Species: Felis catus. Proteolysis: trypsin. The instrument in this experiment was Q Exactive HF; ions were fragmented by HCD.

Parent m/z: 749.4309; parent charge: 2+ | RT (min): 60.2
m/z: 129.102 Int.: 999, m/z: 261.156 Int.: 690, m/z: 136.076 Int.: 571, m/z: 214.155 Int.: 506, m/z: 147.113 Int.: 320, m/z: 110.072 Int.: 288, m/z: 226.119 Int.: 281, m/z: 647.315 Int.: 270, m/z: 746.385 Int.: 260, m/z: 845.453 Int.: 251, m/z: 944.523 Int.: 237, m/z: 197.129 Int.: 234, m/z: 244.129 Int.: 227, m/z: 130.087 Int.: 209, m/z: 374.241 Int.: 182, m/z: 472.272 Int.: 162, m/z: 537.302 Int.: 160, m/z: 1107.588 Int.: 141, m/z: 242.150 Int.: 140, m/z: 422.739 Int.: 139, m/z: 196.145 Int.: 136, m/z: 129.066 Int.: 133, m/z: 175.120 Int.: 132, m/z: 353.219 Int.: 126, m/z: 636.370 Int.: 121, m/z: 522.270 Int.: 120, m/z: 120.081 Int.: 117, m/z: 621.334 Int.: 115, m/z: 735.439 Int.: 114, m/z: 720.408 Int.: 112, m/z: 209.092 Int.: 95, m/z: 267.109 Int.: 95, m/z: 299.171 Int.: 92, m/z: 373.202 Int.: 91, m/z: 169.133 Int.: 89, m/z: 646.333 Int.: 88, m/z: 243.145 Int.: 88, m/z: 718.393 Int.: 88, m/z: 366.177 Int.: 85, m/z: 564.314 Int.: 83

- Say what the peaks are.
  y1 +K	147.113
y2 +N	261.156
y3 +I	374.241
y4 +Y	537.302
y5 +V	636.370
y6 +V	735.439
b2 +QI	242.150
b3 +G	299.171
y1-H2O	129.102
y1-NH3	130.087
y2-H2O	243.145
y2-NH3	244.129
b6-H2O	646.333
b6-NH3	647.315
b7-NH3	746.385
b7-H2O++	373.202
b8-NH3	845.453
b8-H2O++	422.739
b9-NH3	944.523
b9-H2O++	472.272
b10-NH3	1107.588
a2	214.155
EH internal	267.109
VEH internal	366.177
immonium H	110.072
immonium Y	136.076

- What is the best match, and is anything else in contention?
    QIGVEHVVVYINK (prob. 0.99)